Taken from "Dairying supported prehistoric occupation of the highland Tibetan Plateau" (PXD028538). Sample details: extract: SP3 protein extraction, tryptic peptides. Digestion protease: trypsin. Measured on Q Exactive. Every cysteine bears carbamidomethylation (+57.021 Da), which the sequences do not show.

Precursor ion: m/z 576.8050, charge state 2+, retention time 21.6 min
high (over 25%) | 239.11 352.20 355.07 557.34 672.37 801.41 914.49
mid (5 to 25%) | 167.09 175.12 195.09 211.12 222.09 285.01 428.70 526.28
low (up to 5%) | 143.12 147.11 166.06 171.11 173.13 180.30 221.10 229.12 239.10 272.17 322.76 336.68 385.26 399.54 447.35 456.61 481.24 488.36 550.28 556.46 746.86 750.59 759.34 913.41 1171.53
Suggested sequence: THLQ[Deamidated]DATPIR
Chance of being right: 99%
Modified residues: deamidation on Q4
Chemical formula: C49H81N15O17
Share of listed intensity explained: 71%
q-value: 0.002
Fragment ions: 175.12 y1, 211.12 a2, 221.10 b2-H2O, 239.11 b2, 352.20 b3, 385.26 y3, 481.24 b4, 526.28 y9^2, 557.34 y5, 672.37 y6, 801.41 y7, 914.49 y8